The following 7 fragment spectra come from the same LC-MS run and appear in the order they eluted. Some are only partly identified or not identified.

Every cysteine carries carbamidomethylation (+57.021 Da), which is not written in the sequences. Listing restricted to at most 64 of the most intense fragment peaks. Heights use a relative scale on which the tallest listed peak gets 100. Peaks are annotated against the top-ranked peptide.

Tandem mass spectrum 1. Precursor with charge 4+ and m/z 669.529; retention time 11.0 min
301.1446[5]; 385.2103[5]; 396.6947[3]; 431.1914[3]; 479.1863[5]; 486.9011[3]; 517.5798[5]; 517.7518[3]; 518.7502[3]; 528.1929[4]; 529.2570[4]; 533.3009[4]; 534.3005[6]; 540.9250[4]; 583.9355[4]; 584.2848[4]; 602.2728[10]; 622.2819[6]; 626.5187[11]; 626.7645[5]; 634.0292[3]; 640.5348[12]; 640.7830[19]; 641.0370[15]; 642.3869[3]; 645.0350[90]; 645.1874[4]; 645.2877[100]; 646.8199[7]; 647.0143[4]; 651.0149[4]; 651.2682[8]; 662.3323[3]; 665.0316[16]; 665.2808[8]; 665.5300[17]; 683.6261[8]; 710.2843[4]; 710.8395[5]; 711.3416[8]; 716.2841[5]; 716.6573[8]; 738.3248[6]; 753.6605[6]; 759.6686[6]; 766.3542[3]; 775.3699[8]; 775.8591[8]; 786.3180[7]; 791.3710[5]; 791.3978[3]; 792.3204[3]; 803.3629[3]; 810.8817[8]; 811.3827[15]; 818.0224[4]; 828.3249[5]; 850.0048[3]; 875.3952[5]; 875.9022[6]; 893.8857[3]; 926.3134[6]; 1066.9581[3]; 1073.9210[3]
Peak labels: no ion series assigned
Assignment: no confident match

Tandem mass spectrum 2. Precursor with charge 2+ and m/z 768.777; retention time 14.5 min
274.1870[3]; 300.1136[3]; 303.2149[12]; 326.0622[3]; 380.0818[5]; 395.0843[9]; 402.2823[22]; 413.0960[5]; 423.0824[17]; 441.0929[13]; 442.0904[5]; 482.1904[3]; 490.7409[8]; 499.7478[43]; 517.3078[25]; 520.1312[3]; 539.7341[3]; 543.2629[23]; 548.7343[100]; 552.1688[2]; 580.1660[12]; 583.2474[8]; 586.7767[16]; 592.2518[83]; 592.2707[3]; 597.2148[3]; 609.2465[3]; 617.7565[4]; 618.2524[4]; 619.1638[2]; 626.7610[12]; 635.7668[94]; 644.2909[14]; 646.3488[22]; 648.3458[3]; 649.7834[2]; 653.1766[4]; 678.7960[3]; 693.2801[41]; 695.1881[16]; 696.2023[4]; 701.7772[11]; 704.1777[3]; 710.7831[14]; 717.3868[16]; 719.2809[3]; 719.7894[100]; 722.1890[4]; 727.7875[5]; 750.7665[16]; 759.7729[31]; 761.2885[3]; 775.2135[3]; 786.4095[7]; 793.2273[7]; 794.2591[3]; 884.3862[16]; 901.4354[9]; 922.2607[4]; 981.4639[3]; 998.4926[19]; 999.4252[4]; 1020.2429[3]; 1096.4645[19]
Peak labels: no ion series assigned
Assignment: none found

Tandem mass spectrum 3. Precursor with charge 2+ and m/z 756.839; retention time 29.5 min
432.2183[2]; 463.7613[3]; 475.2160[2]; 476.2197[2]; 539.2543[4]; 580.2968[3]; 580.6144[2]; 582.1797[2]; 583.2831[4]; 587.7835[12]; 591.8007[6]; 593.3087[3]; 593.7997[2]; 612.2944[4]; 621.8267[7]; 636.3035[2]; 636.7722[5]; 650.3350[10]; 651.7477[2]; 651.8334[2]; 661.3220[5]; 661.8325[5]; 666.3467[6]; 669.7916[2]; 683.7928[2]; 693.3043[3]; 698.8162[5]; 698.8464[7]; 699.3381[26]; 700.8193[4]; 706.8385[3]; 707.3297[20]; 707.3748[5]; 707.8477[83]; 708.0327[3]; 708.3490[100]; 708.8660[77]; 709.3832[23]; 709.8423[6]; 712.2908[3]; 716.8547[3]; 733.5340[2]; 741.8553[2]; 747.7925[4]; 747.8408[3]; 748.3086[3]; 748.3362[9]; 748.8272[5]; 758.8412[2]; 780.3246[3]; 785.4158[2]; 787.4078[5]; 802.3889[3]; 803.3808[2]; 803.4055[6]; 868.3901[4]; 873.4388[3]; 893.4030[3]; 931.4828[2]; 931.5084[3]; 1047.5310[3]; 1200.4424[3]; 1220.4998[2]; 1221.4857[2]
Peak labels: no ion series assigned
Assignment: no confident match

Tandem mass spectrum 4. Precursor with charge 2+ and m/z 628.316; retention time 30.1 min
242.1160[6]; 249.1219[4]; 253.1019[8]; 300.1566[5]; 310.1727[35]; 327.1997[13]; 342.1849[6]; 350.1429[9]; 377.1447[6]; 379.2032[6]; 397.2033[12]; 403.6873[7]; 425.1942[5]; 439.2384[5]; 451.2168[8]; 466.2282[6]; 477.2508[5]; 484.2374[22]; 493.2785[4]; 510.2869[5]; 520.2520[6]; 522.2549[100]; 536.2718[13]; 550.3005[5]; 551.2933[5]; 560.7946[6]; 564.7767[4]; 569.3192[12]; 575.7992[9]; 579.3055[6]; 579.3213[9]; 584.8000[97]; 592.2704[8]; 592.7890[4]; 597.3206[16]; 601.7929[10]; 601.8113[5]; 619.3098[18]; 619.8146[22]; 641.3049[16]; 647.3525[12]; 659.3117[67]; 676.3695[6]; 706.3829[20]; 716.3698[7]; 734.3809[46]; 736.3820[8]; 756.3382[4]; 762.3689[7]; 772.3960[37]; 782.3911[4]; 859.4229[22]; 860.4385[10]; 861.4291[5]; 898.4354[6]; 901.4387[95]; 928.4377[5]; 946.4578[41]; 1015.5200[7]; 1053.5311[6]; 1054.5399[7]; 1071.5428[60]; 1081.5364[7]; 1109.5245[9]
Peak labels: no ion series assigned
Assignment: unknown

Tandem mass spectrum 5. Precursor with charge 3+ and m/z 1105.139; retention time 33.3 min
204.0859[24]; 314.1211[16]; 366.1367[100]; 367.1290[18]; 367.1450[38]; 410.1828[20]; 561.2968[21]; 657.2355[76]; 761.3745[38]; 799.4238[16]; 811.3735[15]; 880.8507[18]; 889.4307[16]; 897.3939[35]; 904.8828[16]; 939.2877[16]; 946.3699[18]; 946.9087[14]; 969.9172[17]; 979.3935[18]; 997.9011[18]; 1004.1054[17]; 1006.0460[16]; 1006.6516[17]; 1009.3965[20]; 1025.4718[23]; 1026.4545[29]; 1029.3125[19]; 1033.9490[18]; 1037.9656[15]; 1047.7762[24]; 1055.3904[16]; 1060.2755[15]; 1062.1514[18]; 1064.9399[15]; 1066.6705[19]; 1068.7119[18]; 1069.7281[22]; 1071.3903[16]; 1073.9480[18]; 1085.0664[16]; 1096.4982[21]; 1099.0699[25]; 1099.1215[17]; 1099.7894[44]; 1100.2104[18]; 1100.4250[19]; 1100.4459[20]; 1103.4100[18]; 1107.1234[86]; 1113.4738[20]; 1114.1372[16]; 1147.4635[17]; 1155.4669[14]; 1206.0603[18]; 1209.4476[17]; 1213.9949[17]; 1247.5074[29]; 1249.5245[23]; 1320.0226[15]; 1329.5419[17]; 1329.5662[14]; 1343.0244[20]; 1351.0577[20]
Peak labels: no ion series assigned
Assignment: none found

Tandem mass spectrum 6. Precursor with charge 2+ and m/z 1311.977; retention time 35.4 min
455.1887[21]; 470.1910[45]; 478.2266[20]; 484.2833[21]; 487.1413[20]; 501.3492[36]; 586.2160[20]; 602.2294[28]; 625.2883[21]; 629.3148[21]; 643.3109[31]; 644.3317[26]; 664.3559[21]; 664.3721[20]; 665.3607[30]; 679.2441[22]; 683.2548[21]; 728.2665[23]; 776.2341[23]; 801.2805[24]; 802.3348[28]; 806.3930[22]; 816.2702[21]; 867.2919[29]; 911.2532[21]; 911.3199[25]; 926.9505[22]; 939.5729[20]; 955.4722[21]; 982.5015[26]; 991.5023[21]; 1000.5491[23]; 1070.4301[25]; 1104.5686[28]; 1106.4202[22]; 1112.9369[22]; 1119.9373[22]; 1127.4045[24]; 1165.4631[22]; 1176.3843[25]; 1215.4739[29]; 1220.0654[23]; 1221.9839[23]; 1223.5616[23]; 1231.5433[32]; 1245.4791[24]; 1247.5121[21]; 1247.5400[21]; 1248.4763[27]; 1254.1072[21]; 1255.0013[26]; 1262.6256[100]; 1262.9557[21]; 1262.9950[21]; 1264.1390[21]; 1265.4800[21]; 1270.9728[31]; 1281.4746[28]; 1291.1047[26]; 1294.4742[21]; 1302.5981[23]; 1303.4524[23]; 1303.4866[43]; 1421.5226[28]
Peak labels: no ion series assigned
Assignment: not identified

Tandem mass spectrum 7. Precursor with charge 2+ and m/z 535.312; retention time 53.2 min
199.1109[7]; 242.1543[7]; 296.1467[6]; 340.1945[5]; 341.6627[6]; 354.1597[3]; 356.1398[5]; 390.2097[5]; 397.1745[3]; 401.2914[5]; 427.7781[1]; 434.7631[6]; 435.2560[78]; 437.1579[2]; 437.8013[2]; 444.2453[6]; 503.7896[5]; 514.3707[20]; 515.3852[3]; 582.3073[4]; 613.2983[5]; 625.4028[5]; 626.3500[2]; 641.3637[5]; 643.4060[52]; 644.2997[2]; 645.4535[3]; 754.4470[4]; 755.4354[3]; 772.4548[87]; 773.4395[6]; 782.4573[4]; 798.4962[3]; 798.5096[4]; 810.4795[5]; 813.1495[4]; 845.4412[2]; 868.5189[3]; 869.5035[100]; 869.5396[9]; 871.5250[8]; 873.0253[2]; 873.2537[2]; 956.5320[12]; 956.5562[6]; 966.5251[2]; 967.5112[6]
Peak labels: {"401.2914": "y3", "514.3707": "y4", "643.4060": "y5", "772.4548": "y6", "869.5035": "y7", "435.2560": "y7²⁺", "956.5320": "y8", "625.4028": "y5-H2O", "754.4470": "y6-H2O", "755.4354": "y6-NH3", "582.3073": "int PEELL"}
Assignment: LSPEELLLR
Confidence: 0.98
Could also be: n/a
Chemical formula: C48H84N12O15
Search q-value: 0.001

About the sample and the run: Sample origin: Homo sapiens. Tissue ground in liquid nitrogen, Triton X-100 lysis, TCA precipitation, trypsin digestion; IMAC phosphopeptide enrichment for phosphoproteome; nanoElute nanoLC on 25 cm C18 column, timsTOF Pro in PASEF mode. The protein sample was treated with trypsin for digestion.